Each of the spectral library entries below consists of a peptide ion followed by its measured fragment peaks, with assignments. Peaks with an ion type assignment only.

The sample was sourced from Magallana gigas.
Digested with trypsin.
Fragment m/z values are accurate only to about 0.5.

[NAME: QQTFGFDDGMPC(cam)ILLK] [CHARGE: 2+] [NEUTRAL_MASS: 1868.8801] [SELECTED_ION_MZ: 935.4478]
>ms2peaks
[373.32,3] <y3>,
[486.31,2] <y4>,
[488.19,2] <b4-NH3>,
[545.16,7] <b5-NH3>,
[691.28,3] <b6-H2O>,
[692.34,5] <b6-NH3>,
[709.36,2] <b6>,
[743.42,66] <y6>,
[744.46,17] <y6 M+1>,
[756.81,5] <y13++>,
[806.23,5] <b7-H2O>,
[807.27,6] <b7-NH3>,
[824.41,2] <b7>,
[874.45,4] <y7>,
[875.43,2] <y7 M+1>,
[921.29,9] <b8-H2O>,
[926.57,100] <parent-H2O++>,
[931.44,3] <y8>,
[979.33,14] <b9-NH3>,
[980.37,6] <b9-NH3 M+1>,
[1046.44,13] <y9>,
[1047.42,5] <y9 M+1>,
[1109.41,7] <b10-H2O>,
[1110.37,10] <b10-NH3>,
[1111.44,2] <b10-NH3 M+1>,
[1127.34,6] <b10>,
[1128.39,4] <b10 M+1>,
[1161.50,23] <y10>,
[1162.48,7] <y10 M+1>,
[1308.63,7] <y11>,
[1309.63,2] <y11 M+1>,
[1365.62,13] <y12>,
[1366.56,10] <y12 M+1>,
[1512.62,5] <y13>,
[1513.79,4] <y13 M+1>,
[1593.69,2] <b14-NH3>,
[1613.70,5] <y14>,
[1706.75,2] <b15-NH3>
//
Match probability: 0.99